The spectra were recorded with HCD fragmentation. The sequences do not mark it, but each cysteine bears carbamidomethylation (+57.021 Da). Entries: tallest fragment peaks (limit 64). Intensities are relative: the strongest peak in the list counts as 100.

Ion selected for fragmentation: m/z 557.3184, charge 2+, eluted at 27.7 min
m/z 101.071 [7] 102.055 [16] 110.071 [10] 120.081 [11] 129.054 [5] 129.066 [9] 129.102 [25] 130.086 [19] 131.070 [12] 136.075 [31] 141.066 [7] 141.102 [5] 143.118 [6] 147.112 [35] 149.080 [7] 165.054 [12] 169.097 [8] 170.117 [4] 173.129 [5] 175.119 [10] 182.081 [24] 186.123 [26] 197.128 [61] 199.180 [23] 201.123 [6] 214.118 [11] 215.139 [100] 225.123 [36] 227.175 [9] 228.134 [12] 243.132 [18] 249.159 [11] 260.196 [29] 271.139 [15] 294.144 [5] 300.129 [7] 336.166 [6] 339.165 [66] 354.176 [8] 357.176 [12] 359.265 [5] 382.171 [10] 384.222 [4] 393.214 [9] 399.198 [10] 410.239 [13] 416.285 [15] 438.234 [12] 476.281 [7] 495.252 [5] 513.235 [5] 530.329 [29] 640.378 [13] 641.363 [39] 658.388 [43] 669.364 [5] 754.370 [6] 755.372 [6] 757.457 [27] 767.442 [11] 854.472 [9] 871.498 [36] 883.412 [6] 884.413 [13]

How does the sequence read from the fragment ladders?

A neutral mass of 1112.622 Da follows from the precursor at m/z 557.3184 with charge 2+.

Reading from the C-terminal end, the y series starts at water plus a proton (19.018):
y1 147.112: +128.094 = K
y2 260.196: +113.084 = L/I
y3 359.265: +99.069 = V
y4 416.285: +57.020 = G
y5 530.329: +114.044 = N
y6 658.388: +128.059 = Q
y7 757.457: +99.069 = V
y8 871.498: +114.041 = N
Remaining mass between the last y ion and MH+: 242.13 = a gap, perhaps E + L/I, or K + N

b series, read from the N-terminus, beginning at a proton (1.007):
b2 243.132: +242.125 = a gap, perhaps E + L/I, or K + N
b3 357.176: +114.044 = N
b ion 755.372: +398.196 = an unassigned stretch
Going from the last b ion to the whole peptide (MH+ minus water): 340.25 = an unassigned stretch

Sequence with mass gaps: [gap 242.125]NVQNGVLK. Read L as L or I.

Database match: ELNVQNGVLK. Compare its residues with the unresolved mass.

Gap 242.125 -> EL (242.127)
The whole peptide comes to 1112.619 Da, against 1112.622 measured.

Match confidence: 99%
Ion assignments: Q immonium at 101.07; a1 at 102.06; y1-H2O at 129.10; y1-NH3 at 130.09; y1 at 147.11; internal NV-CO at 186.12; internal NV at 214.12; a2 at 215.14; b2-H2O at 225.12; internal LN at 228.13; b2 at 243.13; y2 at 260.20; internal NGV at 271.14; internal QNG at 300.13; b3-H2O at 339.17; b3 at 357.18; y3 at 359.27; internal NGVL at 384.22; internal VQNG at 399.20; y4 at 416.29; b4-H2O at 438.23; y5 at 530.33; y6-NH3 at 641.36; y6 at 658.39; b7 at 755.37; y7 at 757.46; y8-NH3 at 854.47; y8 at 871.50